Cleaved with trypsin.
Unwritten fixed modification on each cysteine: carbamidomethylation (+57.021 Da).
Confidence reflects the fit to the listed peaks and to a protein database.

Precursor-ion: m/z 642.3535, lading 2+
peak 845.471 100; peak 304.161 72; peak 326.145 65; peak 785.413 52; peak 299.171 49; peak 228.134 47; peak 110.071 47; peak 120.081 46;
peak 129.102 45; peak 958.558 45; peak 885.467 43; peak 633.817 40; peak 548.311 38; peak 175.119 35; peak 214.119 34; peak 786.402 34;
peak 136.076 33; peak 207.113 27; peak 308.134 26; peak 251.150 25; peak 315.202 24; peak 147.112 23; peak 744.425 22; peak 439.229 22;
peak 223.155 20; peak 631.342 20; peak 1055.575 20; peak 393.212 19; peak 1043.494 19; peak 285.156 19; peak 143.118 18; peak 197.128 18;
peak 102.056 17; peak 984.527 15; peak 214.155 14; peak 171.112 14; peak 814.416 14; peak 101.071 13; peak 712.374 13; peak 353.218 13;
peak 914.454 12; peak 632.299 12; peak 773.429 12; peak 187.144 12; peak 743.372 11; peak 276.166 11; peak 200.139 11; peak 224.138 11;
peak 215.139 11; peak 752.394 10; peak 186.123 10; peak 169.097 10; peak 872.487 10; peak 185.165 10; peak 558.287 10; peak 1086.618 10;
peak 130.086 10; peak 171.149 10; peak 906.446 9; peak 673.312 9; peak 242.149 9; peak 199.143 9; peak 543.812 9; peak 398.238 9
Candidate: TSHITIVLDER
Confidence: 99%
Modifications: none | Elemental formula: C55H94N16O19 | Error: +3.4 ppm | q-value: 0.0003 | Precursor neutral mass: 1282.692 Da | Residues whose order the peaks leave open: T1-S2, V7-D9
Marked peaks:
102.056  immonium E
110.071  immonium H
175.119  y1
304.161  y2
308.134  b3-H2O
326.145  b3
439.229  b4
548.311  y9²⁺
631.342  y5
744.425  y6
845.471  y7
958.558  y8